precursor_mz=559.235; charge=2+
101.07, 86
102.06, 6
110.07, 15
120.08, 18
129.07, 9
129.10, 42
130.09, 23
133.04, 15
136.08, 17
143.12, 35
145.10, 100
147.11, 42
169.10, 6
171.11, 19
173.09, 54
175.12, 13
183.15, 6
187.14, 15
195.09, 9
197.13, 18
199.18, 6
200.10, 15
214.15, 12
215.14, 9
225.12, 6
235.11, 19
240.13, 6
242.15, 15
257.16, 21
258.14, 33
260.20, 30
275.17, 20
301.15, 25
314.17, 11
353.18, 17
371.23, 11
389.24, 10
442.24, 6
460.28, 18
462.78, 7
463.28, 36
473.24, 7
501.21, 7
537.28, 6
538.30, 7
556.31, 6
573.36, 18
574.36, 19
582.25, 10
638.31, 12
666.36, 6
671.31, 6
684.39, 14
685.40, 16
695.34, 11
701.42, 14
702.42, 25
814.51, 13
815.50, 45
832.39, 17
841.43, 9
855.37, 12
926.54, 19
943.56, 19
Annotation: 175.12 = y1, 582.25 = y4, 695.34 = y5, 855.37 = y6, 235.11 = a2, 102.06 = Imm-E, 120.08 = Imm-F, 133.04 = Imm-C(cam), 136.08 = Imm-Y
Peptide: DFC(+57.02)LEYDR
Probability: 0.75

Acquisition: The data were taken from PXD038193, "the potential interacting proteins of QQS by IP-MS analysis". Derived from Arabidopsis thaliana. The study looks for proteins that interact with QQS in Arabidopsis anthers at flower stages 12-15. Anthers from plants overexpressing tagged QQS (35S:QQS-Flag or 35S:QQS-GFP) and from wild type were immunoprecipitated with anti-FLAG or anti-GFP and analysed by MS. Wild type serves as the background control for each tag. Protease for the digest: trypsin. The spectra come from LTQ, and fragmentation was by HCD.